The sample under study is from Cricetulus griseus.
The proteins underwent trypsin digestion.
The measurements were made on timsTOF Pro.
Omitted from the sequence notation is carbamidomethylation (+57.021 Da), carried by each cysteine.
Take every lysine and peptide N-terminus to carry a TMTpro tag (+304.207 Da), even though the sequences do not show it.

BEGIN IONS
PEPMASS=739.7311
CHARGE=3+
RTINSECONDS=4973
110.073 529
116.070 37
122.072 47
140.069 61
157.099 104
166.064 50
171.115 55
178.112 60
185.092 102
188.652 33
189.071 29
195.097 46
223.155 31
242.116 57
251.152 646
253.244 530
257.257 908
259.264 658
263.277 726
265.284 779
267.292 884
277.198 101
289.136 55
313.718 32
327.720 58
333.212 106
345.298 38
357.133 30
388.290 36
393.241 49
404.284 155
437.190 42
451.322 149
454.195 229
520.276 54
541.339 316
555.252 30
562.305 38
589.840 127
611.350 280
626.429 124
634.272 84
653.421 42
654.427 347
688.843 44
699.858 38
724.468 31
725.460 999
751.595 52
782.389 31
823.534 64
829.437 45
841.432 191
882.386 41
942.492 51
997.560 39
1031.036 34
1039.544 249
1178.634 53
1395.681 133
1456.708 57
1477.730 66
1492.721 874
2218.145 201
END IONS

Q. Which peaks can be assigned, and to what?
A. y1 +K (451.322) | y2 +C (611.350) | y4 +TE (841.432) | y5 +T (942.492) | y6 +P (1039.544) | y6(2+) (520.276) | y10 (1395.681) | y11 +P (1492.721) | y12(2+) +A (782.389) | b1 +V (404.284) | b2 +H (541.339) | b3 +L (654.427) | b3(2+) (327.720) | b4 +A (725.460) | a3 (626.429) | internal-PSG (242.116) | internal-PPSGD (454.195) | H immonium (110.073)

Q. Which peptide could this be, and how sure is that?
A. VHLAPPSGDPTTECK [99%]

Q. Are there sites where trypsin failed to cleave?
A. Missed cleavages: none.